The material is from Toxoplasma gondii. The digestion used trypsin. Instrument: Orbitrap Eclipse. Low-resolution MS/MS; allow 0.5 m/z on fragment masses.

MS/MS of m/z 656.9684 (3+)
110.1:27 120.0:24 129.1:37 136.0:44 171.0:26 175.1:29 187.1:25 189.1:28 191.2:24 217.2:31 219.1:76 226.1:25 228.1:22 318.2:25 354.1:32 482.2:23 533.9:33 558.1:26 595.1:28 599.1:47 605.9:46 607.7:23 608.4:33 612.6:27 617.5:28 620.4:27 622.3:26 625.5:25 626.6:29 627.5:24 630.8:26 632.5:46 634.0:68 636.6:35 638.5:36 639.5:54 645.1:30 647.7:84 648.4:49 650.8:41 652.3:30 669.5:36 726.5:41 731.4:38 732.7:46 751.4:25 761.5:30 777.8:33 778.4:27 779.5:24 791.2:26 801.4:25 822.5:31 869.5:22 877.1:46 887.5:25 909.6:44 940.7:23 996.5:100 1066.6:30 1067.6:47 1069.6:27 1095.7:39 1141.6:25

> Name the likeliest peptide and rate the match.
1) SETAENASLPTHPQDSER (0.99)

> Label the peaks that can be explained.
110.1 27 H immonium
120.0 24 unknown
129.1 37 unknown
136.0 44 unknown
171.0 26 unknown
175.1 29 y1
187.1 25 unknown
189.1 28 a2
191.2 24 unknown
217.2 31 b2
219.1 76 unknown
226.1 25 unknown
228.1 22 unknown
318.2 25 b3
354.1 32 unknown
482.2 23 unknown
533.9 33 y9++
558.1 26 unknown
595.1 28 unknown
599.1 47 unknown
605.9 46 unknown
607.7 23 unknown
608.4 33 unknown
612.6 27 unknown
617.5 28 unknown
620.4 27 unknown
622.3 26 unknown
625.5 25 unknown
626.6 29 unknown
627.5 24 unknown
630.8 26 unknown
632.5 46 b6
634.0 68 y11++
636.6 35 unknown
638.5 36 unknown
639.5 54 unknown
645.1 30 unknown
647.7 84 unknown
648.4 49 unknown
650.8 41 unknown
652.3 30 unknown
669.5 36 y12++
726.5 41 y13++
731.4 38 y6
732.7 46 b14++
751.4 25 unknown
761.5 30 unknown
777.8 33 unknown
778.4 27 unknown
779.5 24 unknown
791.2 26 y14++
801.4 25 unknown
822.5 31 unknown
869.5 22 unknown
877.1 46 y16++
887.5 25 unknown
909.6 44 unknown
940.7 23 unknown
996.5 100 unknown
1066.6 30 y9
1067.6 47 unknown
1069.6 27 unknown
1095.7 39 unknown
1141.6 25 unknown

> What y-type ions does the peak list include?
y1, y6, y9, y11, y12, y13, y14 and y16.

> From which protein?
Rhoptry protein, putative (TGME49_315940, S8EQK5), residues 740 to 757.

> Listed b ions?
b2, b3, b6 and b14.

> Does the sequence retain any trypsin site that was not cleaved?
Missed sites: 0.